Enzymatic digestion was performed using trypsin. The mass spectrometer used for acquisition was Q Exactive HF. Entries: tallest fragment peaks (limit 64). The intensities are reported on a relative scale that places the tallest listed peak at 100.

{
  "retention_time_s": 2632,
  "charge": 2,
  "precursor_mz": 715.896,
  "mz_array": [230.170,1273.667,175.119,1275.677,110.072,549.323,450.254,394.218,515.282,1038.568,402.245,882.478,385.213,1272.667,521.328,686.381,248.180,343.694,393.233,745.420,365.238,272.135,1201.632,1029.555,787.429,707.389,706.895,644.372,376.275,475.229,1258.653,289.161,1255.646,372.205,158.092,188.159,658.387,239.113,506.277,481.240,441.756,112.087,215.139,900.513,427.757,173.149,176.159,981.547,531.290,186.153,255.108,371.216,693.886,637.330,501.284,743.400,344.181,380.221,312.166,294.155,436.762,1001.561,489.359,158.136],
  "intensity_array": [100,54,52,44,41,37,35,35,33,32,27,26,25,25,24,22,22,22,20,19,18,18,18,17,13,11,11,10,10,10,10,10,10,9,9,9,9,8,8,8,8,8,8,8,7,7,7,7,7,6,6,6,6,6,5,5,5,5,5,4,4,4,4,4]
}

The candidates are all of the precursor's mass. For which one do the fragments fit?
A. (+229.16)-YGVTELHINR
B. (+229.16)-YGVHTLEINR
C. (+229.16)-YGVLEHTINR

B, peptide (+229.16)-YGVHTLEINR. Looking at matched b and y ions, we get 11 for A, 18 for B and 11 for C.

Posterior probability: 0.99
Annotation: 110.072: immonium H; 112.087: immonium R-NH3; 158.092: y1-NH3; 175.119: y1; 215.139: internal-TL; 230.170: intact tag; 239.113: internal-HT; 272.135: y2-NH3; 289.161: y2; 294.155: internal-GVH; 344.181: internal-TLE; 365.238: a1; 393.233: b1; 394.218: b5++; 402.245: y3; 441.756: b6-H2O++; 450.254: b2; 481.240: internal-HTLE; 506.277: b7-H2O++; 515.282: b7++; 521.328: a3; 531.290: y4; 549.323: b3; 644.372: y5; 658.387: a4; 686.381: b4; 706.895: prec-H2O++; 707.389: prec-NH3++; 745.420: y6; 787.429: b5; 882.478: y7; 900.513: b6; 981.547: y8; 1001.561: a7; 1029.555: b7; 1038.568: y9